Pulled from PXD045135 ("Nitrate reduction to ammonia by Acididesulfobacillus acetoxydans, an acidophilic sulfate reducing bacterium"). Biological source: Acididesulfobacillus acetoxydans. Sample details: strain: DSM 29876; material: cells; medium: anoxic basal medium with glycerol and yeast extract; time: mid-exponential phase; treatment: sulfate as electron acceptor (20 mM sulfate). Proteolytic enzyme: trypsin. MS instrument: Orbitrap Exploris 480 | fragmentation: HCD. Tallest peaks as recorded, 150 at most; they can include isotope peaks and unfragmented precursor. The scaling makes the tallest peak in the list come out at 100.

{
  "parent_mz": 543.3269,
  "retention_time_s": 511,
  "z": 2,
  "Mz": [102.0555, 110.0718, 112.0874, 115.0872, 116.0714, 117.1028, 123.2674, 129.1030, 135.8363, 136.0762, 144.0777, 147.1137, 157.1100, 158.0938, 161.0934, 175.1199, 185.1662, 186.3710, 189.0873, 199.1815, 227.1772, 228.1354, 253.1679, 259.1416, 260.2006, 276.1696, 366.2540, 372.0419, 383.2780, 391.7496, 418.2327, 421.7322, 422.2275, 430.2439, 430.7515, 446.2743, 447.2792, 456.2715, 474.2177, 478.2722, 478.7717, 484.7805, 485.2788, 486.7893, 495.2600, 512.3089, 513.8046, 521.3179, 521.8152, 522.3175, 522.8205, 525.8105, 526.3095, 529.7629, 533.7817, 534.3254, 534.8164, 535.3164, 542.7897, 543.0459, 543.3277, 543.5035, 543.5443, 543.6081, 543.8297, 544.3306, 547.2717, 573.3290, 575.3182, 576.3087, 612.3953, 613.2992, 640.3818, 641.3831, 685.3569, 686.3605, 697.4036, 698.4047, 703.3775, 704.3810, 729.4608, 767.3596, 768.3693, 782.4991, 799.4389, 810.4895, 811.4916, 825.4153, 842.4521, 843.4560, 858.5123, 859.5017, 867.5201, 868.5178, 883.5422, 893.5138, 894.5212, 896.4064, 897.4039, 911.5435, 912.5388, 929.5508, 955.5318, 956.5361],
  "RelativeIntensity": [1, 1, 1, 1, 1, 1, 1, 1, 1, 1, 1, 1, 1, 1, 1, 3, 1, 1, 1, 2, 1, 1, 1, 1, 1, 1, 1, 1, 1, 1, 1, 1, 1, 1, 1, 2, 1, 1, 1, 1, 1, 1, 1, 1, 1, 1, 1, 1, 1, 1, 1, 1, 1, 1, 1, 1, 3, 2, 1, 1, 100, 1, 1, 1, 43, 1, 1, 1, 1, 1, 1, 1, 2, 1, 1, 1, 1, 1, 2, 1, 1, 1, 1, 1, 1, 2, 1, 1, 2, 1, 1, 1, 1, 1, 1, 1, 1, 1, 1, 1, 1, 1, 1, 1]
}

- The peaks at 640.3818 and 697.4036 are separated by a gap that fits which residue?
  The match is glycine (G): gap 57.0218, residue mass 57.0215.

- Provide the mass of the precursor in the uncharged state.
  Neutral mass = 2 × (m/z − 1.00728) = 1084.639 Da.

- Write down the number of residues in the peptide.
  9 amino acid residues.

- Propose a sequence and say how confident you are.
  LLRQEGITR
Confidence: near certain

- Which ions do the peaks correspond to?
  543.3277 precursor++; 534.8164 precursor-NH3++; 175.1199 y1; 703.3775 y6; 842.4521 y7-NH3; 810.4895 b7; 446.2743 y4; 199.1815 a2; 640.3818 b5; 535.3164 precursor-NH3++ isotope; 534.3254 precursor-H2O++; 911.5435 b8; 259.1416 y2-NH3; 955.5318 y8-NH3; 383.2780 b3; 575.3182 y5; 843.4560 y7-NH3 isotope; 697.4036 b6; 421.7322 y7-NH3++; 912.5388 b8 isotope; 811.4916 b7 isotope; 158.0938 y1-NH3; 883.5422 a8; 704.3810 y6 isotope; 430.2439 y7++; 956.5361 y8-NH3 isotope; 227.1772 b2; 447.2792 y4 isotope; 478.2722 y8-NH3++; 112.0874 Imm-R-NH3; 366.2540 b3-NH3; 102.0555 Imm-E; 456.2715 b8++; 478.7717 y8-NH3++ isotope; 698.4047 b6 isotope; 157.1100 y1-H2O; 486.7893 y8++; 641.3831 b5 isotope; 276.1696 y2
Probable co-eluting peptide: TSEGYEVDGK (2+), giving 147.1137 y1; 189.0873 b2; 418.2327 y4; 547.2717 y5; 767.3596 y7; 896.4064 y8